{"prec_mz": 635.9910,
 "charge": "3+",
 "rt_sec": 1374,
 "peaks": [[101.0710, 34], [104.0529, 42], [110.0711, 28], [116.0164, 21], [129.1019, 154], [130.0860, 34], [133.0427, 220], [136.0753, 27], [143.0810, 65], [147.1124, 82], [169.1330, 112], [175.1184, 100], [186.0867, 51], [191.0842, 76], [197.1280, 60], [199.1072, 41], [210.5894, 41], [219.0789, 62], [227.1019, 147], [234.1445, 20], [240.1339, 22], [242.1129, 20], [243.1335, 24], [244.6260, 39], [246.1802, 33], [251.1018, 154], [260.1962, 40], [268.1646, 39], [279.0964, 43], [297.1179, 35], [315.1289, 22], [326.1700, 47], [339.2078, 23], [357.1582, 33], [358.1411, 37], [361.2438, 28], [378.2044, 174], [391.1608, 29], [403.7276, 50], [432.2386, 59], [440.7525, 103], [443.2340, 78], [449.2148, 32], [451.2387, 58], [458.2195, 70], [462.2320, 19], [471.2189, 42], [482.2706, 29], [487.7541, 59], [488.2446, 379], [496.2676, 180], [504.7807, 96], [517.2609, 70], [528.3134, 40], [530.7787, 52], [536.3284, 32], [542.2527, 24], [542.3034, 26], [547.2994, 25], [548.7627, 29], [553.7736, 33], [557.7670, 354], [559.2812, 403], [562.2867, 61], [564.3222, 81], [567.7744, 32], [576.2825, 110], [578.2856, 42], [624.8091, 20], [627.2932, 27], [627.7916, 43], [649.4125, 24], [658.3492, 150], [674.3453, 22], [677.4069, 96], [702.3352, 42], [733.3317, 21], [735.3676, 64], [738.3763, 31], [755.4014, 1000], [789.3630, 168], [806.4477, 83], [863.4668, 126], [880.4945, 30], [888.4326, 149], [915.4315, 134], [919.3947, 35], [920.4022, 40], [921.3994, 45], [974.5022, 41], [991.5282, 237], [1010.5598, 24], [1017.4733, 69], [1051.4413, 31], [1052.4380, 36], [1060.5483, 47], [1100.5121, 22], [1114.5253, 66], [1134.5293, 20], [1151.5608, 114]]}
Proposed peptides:
1. KGQHLLEGQC(cam)PVAPSER: almost certain
PTMs: carbamidomethylation on C10
Calculated monoisotopic mass: 1904.9527 Da
Precursor mass error: -0.8 ppm
Explained intensity: 59%
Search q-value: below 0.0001
Protein match: Trefoil factor 2-like (LOC116305200, A0A6P8IY78)
Position in protein: 74-90
Peak assignments: y1 = 175.1184, y4 = 488.2446, y4++ = 244.6260, y5 = 559.2812, y6 = 658.3492, y7 = 755.4014, y7++ = 378.2044, y8 = 915.4315, y8++ = 458.2195, y10 = 1100.5121, b4 = 451.2387, b5 = 564.3222, b6 = 677.4069, b6++ = 339.2078, b7 = 806.4477, b7++ = 403.7276, b8 = 863.4668, b8++ = 432.2386, b9 = 991.5282, b9++ = 496.2676, b10 = 1151.5608, b10++ = 576.2825, b11++ = 624.8091, b12++ = 674.3453, y4-NH3 = 471.2189, y5-NH3 = 542.2527, y7-NH3 = 738.3763, y8-H2O++ = 449.2148, b5-NH3 = 547.2994, b9-NH3 = 974.5022, b9-NH3++ = 487.7541, b10-NH3 = 1134.5293, b10-NH3++ = 567.7744, a5 = 536.3284, a6 = 649.4125, PV-CO internal = 169.1330, GQ internal = 186.0867, PV internal = 197.1280, LE internal = 243.1335, PVA internal = 268.1646, EGQ-H2O internal = 297.1179, EGQ internal = 315.1289, C(cam)PV internal = 357.1582, imm(Q) = 101.0710, imm(H) = 110.0711, imm(C(cam)) = 133.0427

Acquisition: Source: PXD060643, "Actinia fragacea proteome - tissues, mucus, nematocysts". Source organism: Actinia fragacea. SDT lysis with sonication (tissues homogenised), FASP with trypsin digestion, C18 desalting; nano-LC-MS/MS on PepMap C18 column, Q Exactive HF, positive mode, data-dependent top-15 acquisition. The sample: material: nematocysts; extract: SDT buffer protein extract, trypsin digest. Digestion: trypsin. Instrument for these spectra: Q Exactive HF.